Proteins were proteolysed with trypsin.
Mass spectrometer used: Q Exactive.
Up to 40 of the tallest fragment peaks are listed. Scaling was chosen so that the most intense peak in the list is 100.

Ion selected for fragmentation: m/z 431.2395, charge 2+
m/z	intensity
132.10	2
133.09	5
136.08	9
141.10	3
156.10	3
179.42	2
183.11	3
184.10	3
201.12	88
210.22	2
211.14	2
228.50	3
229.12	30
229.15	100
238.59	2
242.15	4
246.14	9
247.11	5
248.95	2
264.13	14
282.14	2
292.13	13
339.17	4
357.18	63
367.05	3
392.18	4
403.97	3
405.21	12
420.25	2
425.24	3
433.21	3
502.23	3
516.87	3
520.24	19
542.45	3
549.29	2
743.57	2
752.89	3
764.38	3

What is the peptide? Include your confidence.
DIQYLPL - 95%

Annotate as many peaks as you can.
132.10 is y1, 229.15 is y2, 229.12 is b2, 357.18 is b3, 520.24 is b4, 211.14 is y2-18, 339.17 is b3-18, 502.23 is b4-18, 201.12 is a2, 242.15 is int. IQ, 264.13 is int. QY-28, 292.13 is int. QY, 405.21 is int. IQY, 136.08 is immonium Y

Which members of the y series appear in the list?
y1 and y2.

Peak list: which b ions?
b2, b3 and b4.

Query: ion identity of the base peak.
That peak, m/z 229.15, is y2: the last 2 residues (PL), charge 1+.